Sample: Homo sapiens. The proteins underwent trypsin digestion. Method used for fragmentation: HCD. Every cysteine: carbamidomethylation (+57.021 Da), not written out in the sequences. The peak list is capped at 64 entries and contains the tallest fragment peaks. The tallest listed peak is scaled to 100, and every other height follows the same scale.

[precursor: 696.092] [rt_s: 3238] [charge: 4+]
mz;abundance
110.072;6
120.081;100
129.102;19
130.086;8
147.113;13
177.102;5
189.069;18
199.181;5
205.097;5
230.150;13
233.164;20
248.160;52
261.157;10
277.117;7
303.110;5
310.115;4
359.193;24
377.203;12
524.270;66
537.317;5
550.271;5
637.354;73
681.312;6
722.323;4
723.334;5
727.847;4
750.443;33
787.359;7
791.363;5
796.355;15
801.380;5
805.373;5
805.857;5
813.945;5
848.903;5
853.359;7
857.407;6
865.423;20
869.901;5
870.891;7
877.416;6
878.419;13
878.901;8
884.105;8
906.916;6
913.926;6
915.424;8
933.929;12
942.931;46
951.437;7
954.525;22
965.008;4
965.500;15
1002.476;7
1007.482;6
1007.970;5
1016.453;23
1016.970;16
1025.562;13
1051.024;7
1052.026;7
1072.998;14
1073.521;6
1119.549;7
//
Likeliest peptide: MGNGALHGDHQRFSTFAGFLLFETK
Probability: 99%
PTMs: none; Molecular formula: C126H185N35O35S; Organism: Homo sapiens; Neutral mass: 2780.339 Da
Explained peaks:
110.072 → imm. H
120.081 → imm. F
129.102 → y1-H2O
130.086 → y1-NH3
147.113 → y1
177.102 → internal GF-CO
189.069 → b2
205.097 → internal GF
230.150 → y2-H2O
233.164 → internal FL-CO
248.160 → y2
261.157 → internal FL
277.117 → internal FE
303.110 → b3
310.115 → internal HGD
359.193 → y3-H2O
377.203 → y3
524.270 → y4
637.354 → y5
681.312 → b7
750.443 → y6
796.355 → b15-H2O++
805.373 → b15++
853.359 → b9
869.901 → b16-H2O++
878.901 → b16++
884.105 → y24+++
933.929 → b18-H2O++
942.931 → b18++
954.525 → y8
965.008 → y16++
1016.453 → b19++
1025.562 → y9
1051.024 → y18++
1072.998 → b20++
1119.549 → y19++